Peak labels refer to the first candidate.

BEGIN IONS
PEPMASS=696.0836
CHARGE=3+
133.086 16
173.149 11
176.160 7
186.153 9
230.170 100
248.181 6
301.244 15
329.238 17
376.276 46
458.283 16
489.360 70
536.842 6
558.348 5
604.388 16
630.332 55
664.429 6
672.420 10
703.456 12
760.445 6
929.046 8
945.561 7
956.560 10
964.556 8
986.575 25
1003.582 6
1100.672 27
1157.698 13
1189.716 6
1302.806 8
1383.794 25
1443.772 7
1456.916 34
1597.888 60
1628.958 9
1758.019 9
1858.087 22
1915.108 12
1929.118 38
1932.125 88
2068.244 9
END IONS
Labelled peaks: {"y1": 376.28, "y2": 489.36, "y3": 604.39, "y4": 703.46, "y7": 986.58, "y8(2+)": 672.42, "y9": 1456.92, "y11": 1628.96, "y12": 1758.02, "b1": 329.24, "b2": 458.28, "b4": 630.33, "b6": 1100.67, "b7": 1157.70, "b9": 1383.79, "b11": 1597.89, "a1": 301.24, "cleaved tag": 230.17}
First choice: [+229.1629]-VEGDLK[+229.1629]GPEVDLK[+229.1629]
Match confidence: 50%
Next best: [+229.1629]-VEGDLK[+229.1629]GPEVDIK[+229.1629] [50%]
Measured neutral mass: 2085.229 Da

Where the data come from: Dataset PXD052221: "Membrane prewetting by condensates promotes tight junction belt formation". Sample origin: Canis lupus familiaris. Experimental condition: strain: MDCK-II. Proteins were cut into peptides with trypsin. These spectra were measured on Orbitrap Fusion Lumos.